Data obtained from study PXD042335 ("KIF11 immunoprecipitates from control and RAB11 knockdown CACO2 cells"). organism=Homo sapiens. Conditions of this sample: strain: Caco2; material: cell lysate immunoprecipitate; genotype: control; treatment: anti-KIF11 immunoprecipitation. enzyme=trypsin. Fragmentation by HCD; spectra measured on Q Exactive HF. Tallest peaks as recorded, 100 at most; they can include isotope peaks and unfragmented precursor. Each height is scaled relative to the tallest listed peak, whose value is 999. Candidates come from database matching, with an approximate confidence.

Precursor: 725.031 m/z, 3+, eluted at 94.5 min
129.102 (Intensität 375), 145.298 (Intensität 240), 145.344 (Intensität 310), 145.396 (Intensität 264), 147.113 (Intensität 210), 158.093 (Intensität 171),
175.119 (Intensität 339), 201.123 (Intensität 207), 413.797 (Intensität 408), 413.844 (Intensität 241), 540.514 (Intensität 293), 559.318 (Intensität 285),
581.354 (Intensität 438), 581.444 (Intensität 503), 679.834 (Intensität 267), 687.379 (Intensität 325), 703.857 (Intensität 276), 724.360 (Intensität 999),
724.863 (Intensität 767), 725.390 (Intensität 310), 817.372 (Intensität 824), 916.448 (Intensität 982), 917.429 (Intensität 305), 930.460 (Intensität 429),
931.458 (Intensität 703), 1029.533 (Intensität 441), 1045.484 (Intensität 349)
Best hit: M[+31.9898]AKPEEVLVVENDQGEVVR
Confidence: very low
Identified fragments: 916.448 (y8), 817.372 (b7), 1029.533 (b9), 930.460 (b8), 1045.484 (y9), 175.119 (y1), 687.379 (y6), 559.318 (y5), 158.093 (y1-NH3)